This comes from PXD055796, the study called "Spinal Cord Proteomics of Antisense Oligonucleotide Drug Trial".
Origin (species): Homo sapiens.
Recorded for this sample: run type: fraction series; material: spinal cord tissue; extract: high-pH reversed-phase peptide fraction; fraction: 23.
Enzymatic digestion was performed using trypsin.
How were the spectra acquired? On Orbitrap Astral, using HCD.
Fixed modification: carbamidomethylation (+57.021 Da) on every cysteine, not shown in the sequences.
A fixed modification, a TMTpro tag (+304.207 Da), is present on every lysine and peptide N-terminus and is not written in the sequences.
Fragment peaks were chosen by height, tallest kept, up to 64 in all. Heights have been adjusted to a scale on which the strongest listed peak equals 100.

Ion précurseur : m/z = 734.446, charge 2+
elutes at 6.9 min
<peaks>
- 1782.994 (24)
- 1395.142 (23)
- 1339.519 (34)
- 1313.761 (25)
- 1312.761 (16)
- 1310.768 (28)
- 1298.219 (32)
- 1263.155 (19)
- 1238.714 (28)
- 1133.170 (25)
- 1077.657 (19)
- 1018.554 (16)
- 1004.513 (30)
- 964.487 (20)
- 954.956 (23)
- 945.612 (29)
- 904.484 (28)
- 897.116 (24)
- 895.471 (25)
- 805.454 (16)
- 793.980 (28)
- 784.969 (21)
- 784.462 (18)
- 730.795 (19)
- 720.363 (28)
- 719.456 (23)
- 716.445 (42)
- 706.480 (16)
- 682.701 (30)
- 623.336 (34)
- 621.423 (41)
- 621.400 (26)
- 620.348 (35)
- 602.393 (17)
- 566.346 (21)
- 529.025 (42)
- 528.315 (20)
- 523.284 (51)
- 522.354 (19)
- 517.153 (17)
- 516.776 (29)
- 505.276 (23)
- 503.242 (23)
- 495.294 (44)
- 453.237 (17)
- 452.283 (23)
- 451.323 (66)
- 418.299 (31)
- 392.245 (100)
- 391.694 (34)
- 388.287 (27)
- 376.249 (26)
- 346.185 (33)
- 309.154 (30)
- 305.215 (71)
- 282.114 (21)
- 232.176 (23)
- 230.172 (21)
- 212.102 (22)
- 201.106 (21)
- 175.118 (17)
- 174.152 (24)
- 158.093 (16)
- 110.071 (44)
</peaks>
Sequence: SMPLNGLK
Conf.: firm, 98%
Calculated monoisotopic mass: 1466.8776 Da | Intensity explained: 27% | Protein's organism: Homo sapiens | Measured neutral mass: 1466.877 Da
Peaks accounted for: 305.215: cleaved tag, 392.245: b1, 451.323: y1, 495.294: a2, 505.276: b2-H2O, 523.284: b2, 620.348: b3, 621.423: y3, 904.484: b6, 945.612: y6